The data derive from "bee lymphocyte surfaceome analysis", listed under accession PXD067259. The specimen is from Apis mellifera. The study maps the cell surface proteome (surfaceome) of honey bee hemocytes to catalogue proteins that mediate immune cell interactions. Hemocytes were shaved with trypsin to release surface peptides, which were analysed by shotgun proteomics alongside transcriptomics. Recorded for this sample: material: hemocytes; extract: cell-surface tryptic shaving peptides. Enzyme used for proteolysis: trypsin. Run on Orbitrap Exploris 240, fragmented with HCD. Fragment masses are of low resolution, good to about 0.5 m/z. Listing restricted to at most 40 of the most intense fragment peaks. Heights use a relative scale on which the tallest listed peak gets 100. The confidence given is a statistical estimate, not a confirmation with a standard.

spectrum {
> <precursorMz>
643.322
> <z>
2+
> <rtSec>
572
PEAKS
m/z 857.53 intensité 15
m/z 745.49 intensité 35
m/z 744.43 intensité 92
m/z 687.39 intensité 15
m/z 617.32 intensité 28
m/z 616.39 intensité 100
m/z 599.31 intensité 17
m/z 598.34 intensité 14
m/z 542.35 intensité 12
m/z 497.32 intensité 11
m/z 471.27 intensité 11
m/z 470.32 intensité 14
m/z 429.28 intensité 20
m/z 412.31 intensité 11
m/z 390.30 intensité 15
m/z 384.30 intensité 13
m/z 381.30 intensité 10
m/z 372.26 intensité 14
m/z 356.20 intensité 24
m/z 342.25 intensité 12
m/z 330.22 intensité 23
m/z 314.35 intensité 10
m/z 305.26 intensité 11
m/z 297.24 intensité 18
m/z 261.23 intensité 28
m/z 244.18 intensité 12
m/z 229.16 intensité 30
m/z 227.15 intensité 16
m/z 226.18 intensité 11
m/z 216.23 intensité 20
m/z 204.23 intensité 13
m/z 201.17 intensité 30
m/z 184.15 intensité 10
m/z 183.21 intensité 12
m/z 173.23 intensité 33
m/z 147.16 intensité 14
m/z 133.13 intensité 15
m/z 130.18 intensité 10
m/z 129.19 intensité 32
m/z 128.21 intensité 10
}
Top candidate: VTNNIGAPEENK (firm, 99%)
Modifications: none | Molecular formula: C53H88N16O21 | Calculated mass: 1284.6310 Da | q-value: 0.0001 | Protein: Carboxypeptidase D isoform X1 (LOC724816, A0A7M7L386) | Position in protein: 900-911 | Taxon: Apis mellifera | Neutral mass: 1284.629 Da
Ions assigned: 616.39 -> y5, 744.43 -> y7, 745.49 -> y7+i, 173.23 -> a2, 129.19 -> y1-18, 201.17 -> b2, 617.32 -> y5+i, 261.23 -> y2, 429.28 -> b4, 297.24 -> b3-18, 599.31 -> b6 or y5-17, 687.39 -> y6, 857.53 -> y8, 390.30 -> y3, 372.26 -> y3-18, 598.34 -> y5-18, 147.16 -> y1, 542.35 -> b5, 244.18 -> y2-17, 183.21 -> b2-18, 412.31 -> b4-17